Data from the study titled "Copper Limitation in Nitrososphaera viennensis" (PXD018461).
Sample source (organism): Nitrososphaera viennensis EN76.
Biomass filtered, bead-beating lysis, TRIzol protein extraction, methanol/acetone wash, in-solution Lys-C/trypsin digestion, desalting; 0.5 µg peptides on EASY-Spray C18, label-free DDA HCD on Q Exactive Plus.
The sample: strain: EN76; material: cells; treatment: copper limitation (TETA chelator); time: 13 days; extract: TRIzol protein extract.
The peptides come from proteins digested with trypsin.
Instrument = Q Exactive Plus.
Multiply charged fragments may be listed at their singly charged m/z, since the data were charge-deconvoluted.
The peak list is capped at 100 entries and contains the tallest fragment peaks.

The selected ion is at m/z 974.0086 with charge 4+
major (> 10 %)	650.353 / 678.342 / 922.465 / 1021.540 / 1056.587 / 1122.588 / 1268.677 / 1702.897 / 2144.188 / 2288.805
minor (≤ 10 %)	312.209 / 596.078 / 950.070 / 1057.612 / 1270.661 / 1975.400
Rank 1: TLDKGYPFVTENGNIILDTVFSSIPDPEKAELELK (60%); something unlisted (40%)
Precursor neutral mass: 3892.005 Da
Peak labels: [(650.353, "a6"), (678.342, "b6"), (922.465, "b8"), (1021.540, "b9"), (1056.587, "y9"), (1122.588, "b10"), (1268.677, "y11"), (1702.897, "y15")]